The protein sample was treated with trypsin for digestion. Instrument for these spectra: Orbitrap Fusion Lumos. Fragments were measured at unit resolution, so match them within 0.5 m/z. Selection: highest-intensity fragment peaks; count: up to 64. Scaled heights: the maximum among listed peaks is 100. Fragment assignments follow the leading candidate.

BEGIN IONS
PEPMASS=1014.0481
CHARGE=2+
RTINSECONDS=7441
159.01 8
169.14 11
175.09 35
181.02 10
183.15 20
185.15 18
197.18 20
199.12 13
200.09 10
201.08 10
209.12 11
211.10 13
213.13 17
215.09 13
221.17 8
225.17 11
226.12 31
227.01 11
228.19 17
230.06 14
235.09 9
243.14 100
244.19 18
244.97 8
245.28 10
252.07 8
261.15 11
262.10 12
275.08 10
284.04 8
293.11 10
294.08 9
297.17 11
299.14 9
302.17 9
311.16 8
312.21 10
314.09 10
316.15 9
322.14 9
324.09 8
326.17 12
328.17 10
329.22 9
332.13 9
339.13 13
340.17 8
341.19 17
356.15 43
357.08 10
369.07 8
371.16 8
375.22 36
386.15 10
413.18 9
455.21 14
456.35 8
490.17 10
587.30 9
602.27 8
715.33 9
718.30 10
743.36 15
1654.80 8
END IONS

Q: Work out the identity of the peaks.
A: 175.09 -> y1 +R, 262.10 -> y2 +S, 375.22 -> y3 +I, 490.17 -> y4 +D, 602.27 -> y10^2, 243.14 -> b2 +NQ, 356.15 -> b3 +I, 455.21 -> b4 +V, 587.30 -> y5-NH3, 743.36 -> y6-NH3, 1654.80 -> y14-NH3, 225.17 -> b2-H2O, 226.12 -> b2-NH3, 339.13 -> b3-NH3, 215.09 -> a2, 328.17 -> a3, 357.08 -> b3 isotope

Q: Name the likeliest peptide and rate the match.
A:
  NQIVQLETILDRNDISR - 99%

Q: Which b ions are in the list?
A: b2, b3 and b4.